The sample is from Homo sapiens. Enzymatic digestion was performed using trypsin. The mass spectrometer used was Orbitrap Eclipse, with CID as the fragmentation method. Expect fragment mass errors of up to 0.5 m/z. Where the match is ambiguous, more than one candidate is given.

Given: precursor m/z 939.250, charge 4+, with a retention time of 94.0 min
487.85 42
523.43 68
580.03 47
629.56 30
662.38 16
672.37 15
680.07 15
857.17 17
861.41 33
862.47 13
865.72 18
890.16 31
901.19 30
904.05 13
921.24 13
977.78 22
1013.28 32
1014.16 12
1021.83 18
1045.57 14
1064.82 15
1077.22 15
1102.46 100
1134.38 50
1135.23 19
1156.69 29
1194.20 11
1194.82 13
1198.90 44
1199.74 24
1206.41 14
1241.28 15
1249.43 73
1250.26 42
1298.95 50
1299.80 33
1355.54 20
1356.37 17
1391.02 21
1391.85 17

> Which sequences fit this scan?
(tmtpro)-DLEAQIAIVTENQALQQQLHQEQEQLYLR, almost certain

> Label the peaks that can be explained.
580.03 is b8++; 629.56 is b9++; 662.38 is b3; 672.37 is y10++; 680.07 is b10++; 857.17 is y13++; 861.41 is b5; 862.47 is b5 isotope; 901.19 is b14++; 904.05 is y22+++; 921.24 is y14++; 977.78 is y15++; 1013.28 is y16++; 1021.83 is b16++; 1045.57 is b7; 1077.22 is y17++; 1134.38 is y18++; 1198.90 is y19++; 1206.41 is b19++ or y9; 1249.43 is y20++; 1298.95 is y21++; 1355.54 is y22++; 1391.02 is y23++

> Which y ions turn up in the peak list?
y10, y13, y14, y15, y16, y17, y18, y19, y20, y21, y22 and y23.